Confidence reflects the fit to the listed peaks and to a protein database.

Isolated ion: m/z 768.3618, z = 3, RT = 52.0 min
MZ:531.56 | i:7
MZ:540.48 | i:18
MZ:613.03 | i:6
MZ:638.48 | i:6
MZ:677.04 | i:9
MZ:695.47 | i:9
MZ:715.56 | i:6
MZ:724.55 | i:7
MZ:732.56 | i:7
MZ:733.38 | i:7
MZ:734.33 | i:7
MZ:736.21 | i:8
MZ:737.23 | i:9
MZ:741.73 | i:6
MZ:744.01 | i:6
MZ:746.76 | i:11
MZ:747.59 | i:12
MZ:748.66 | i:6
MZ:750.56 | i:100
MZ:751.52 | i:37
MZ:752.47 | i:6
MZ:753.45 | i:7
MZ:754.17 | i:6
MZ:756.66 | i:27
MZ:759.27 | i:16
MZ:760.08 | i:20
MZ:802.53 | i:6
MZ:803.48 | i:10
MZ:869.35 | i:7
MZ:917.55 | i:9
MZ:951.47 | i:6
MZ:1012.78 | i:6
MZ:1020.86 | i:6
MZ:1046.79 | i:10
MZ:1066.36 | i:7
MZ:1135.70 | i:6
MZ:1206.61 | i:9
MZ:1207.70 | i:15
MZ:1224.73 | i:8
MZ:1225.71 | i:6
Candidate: VYEEETSLDGTPLSSGGATYAR, 0.90
PTMs: none; Chemical formula: C98H151N25O39; Monoisotopic mass: 2302.0601 Da; From protein: Peptidase, M20A family (CD630_19720, Q187T4); Residues: 379-400; Taxon: Clostridioides difficile; Neutral mass: 2302.064 Da
Assigned peaks: 638.48 = y6, 695.47 = y7, 869.35 = y9, 540.48 = y11 2+, 677.04 = y14 2+, 951.47 = b8, 1224.73 = b11, 613.03 = b11 2+, 1206.61 = b11-H2O, 1225.71 = b11 M+1

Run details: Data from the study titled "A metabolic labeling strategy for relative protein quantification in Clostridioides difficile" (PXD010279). Sample source (organism): Clostridioides difficile 630. Experimental condition: strain: 630Δerm; material: cells; extract: cytosolic protein fraction; medium: brain heart infusion (BHI) complex medium; time: late exponential phase; internal standard: 15N-labelled cells grown on 15N-CDCM. Peptides were produced with trypsin as the protease. Instrument used: LTQ Orbitrap Velos. Fragmentation used: CID. Fragment masses are of low resolution, good to about 0.5 m/z.